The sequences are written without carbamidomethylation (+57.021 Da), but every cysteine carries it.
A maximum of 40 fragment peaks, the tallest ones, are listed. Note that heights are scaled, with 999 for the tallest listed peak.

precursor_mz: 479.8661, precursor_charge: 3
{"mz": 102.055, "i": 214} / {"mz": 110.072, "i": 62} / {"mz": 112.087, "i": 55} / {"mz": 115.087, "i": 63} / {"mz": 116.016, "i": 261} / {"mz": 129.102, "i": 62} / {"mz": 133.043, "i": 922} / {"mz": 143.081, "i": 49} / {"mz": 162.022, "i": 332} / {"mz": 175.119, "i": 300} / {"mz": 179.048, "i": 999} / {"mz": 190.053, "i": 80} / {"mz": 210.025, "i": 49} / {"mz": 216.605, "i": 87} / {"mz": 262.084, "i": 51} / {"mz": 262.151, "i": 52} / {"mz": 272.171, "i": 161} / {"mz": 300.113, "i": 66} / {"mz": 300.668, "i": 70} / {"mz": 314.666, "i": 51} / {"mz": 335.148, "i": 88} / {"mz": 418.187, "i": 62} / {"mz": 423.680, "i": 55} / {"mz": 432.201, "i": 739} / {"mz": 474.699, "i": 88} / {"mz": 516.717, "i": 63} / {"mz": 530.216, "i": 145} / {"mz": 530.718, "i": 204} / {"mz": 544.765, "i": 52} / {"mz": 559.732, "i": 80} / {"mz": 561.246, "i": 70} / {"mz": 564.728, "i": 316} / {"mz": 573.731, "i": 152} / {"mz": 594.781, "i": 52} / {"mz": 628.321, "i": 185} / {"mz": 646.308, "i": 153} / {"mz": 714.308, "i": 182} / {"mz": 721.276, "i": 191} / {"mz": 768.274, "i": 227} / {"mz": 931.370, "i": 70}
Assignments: 179.048 = y1; 133.043 = a1; 564.728 = b9-H2O(2+); 714.308 = b5; 573.731 = b9(2+); 530.216 = b8(2+); 931.370 = b7; 110.072 = Imm-H; 112.087 = Imm-R-NH3
Candidate: CYRPHCGQSLC
Estimated probability: 99%
Molecular formula: C57H88N20O18S3
Theoretical neutral mass: 1436.5748 Da
Mass error: +1.2 ppm
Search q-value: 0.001
Protein: Keratin-associated protein 4-4 (KRTAP4-4, Q9BYR3)
Cleavage: one end was not made by the enzyme
Order not fixed by the main ion series: C1-H5, C6-G7

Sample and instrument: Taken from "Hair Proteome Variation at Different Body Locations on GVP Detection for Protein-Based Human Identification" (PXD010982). Species sampled: Homo sapiens. Single hairs solubilised by ultrasonication in DTT/ammonium bicarbonate/sodium dodecanoate, alkylated, detergent removed by ethyl acetate extraction, spin-filter concentrated, trypsin digested; nano-LC C18 107-min gradient, Q Exactive Plus, positive mode, data-dependent top-10 HCD. Sample conditions: material: hair. The protease used was trypsin. Fragmentation used: HCD.